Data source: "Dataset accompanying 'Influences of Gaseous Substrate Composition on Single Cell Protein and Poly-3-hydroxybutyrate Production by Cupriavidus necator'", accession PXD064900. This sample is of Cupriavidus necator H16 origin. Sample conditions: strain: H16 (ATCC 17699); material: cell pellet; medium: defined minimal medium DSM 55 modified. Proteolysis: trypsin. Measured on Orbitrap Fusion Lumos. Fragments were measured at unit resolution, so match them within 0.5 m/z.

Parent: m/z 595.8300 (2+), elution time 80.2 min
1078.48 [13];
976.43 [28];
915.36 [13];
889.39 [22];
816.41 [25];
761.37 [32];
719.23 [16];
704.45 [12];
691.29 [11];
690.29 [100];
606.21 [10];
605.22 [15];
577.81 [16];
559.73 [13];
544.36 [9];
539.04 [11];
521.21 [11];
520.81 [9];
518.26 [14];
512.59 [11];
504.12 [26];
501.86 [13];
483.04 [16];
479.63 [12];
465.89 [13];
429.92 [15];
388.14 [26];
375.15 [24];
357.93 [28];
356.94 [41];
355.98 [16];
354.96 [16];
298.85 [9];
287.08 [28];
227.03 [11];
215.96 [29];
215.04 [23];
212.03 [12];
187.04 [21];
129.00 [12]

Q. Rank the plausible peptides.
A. ITSQAPAFSLR
Estimated probability: 99%

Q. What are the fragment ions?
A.
187.04 a(2)
215.04 b(2)
375.15 y(3)
504.12 y(4)-H2O
690.29 y(6)
691.29 y(6) M+1
761.37 y(7)
816.41 b(8)
889.39 y(8)
976.43 y(9)

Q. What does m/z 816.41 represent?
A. That's b(8) at m/z 816.41, in other words the first 8 residues (ITSQAPAF), charge 1+.

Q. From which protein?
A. Nitrous-oxide reductase (nosZ, Q59105), residues 554 to 564.